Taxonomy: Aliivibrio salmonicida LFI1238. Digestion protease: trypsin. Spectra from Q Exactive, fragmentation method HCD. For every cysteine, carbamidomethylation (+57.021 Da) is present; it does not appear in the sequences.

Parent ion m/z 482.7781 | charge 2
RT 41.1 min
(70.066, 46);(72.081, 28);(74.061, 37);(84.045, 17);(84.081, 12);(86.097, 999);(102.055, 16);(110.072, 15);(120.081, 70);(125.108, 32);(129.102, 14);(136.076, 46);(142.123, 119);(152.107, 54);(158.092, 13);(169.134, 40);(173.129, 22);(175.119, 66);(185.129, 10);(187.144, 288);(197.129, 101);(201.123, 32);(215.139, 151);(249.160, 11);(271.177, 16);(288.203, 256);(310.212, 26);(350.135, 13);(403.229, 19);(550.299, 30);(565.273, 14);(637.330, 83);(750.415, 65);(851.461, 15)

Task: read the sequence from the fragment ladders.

Given a precursor m/z of 482.7781 and a charge of 2+, the neutral mass equals 963.542 Da.

Reading the y ions from the C-terminus, with water plus a proton (19.018) as the start:
y1 175.119: +156.101 = R
y2 288.203: +113.084 = L/I
y3 403.229: +115.026 = D
y4 550.299: +147.070 = F
y5 637.330: +87.031 = S
y6 750.415: +113.085 = L/I
y7 851.461: +101.046 = T
Last y ion to whole peptide (MH+): 113.09 = L/I

It matches LTLSFDLR, which is 963.539 Da by calculation. The steps do not tell L from I, so the letters chosen there are not shown by the ladders.

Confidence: confident
Labelled peaks:
m/z 74.061: immonium T
m/z 86.097: immonium L/I
m/z 120.081: immonium F
m/z 158.092: y1-NH3
m/z 173.129: internal LS-CO
m/z 175.119: y1
m/z 187.144: a2
m/z 197.129: b2-H2O
m/z 201.123: internal LS
m/z 215.139: b2
m/z 271.177: y2-NH3
m/z 288.203: y2
m/z 310.212: b3-H2O
m/z 350.135: internal SFD
m/z 403.229: y3
m/z 550.299: y4
m/z 637.330: y5
m/z 750.415: y6
m/z 851.461: y7